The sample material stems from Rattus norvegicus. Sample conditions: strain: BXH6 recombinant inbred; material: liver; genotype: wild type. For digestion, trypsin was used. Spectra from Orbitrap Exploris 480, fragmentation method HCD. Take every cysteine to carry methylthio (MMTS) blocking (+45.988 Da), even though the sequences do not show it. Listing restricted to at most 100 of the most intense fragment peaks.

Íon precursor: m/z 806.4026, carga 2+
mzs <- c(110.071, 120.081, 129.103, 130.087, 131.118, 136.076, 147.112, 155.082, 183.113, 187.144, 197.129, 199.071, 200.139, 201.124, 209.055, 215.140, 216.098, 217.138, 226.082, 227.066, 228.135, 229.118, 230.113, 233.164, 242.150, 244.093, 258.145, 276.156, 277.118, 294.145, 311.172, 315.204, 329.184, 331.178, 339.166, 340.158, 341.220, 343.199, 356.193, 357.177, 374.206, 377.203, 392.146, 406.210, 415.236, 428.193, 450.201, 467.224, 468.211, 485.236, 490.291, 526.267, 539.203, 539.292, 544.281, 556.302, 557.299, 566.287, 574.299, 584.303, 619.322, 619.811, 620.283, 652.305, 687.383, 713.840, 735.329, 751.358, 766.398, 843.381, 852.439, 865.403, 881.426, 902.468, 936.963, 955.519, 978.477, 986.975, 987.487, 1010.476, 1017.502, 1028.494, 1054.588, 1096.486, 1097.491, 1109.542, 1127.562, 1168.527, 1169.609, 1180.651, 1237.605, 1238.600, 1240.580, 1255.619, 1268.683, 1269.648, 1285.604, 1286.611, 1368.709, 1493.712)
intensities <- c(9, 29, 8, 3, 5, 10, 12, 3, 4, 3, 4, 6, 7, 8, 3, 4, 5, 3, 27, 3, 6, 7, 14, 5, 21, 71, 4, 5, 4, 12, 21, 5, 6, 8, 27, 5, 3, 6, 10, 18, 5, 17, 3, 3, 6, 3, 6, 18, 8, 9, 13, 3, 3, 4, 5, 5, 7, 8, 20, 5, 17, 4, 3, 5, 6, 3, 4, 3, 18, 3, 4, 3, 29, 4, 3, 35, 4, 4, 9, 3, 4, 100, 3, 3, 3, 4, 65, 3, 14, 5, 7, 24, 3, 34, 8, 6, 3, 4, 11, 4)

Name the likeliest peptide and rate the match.
ENIQVFDFELTEK
Est. probability: 0.99

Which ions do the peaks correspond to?
immonium F = 120.081; y1-18 = 129.103; y1-17 = 130.087; y1 = 147.112; internal-LT-28 = 187.144; internal-LT-18 = 197.129; internal-NI-28 = 200.139; internal-LT = 215.140; a2 = 216.098; b2-18 = 226.082; b2-17 = 227.066; internal-NI = 228.135; internal-IQ = 242.150; b2 = 244.093; y2-18 = 258.145; y2 = 276.156; internal-FE = 277.118; a3 = 329.184; b3-18 = 339.166; internal-IQV = 341.220; internal-NIQ = 356.193; b3 = 357.177; y3 = 377.203; internal-DFE = 392.146; b4-18 = 467.224; b4-17 = 468.211; b4 = 485.236; y4 = 490.291; b5 = 584.303; y6 = 766.398; y7 = 881.426; y8-18 = 1010.476; y8 = 1028.494; y9-18 = 1109.542; y9 = 1127.562; y10-18 = 1237.605; y10-17 = 1238.600; y10 = 1255.619; y11 = 1368.709

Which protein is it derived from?
1,5-anhydro-D-fructose reductase (Akr1e2, Q5U1Y4), residues 257 to 269; number of other genes with the same peptide: 1.

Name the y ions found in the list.
y1, y2, y3, y4, y6, y7, y8, y9, y10 and y11.